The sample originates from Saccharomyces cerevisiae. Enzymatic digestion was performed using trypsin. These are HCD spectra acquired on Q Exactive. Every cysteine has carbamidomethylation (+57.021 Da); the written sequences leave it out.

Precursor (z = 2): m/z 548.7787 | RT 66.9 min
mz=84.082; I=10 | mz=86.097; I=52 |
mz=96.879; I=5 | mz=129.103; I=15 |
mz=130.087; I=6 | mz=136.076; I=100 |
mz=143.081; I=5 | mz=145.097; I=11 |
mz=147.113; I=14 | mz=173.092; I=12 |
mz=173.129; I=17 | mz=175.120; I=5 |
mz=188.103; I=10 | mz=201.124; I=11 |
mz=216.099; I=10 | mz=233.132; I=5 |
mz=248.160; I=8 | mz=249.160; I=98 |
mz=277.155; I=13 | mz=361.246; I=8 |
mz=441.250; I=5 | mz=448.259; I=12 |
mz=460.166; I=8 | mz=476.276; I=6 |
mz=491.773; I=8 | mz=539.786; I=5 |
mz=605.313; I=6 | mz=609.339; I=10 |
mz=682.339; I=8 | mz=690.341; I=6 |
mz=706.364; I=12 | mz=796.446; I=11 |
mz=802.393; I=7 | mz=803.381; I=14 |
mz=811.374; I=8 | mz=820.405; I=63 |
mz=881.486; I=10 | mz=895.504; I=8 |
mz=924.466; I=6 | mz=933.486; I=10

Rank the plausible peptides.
{"YINTEDITK": "secure, 99%"}

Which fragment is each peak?
immonium K-NH3: 84.082
immonium L/I: 86.097
y1-H2O: 129.103
y1-NH3: 130.087
immonium Y: 136.076
y1: 147.113
internal-NT-CO: 188.103
internal-NT: 216.099
y2: 248.160
a2: 249.160
b2: 277.155
y3: 361.246
internal-NTED: 460.166
y4: 476.276
y5: 605.313
y6: 706.364
y7-H2O: 802.393
y7-NH3: 803.381
y7: 820.405
y8: 933.486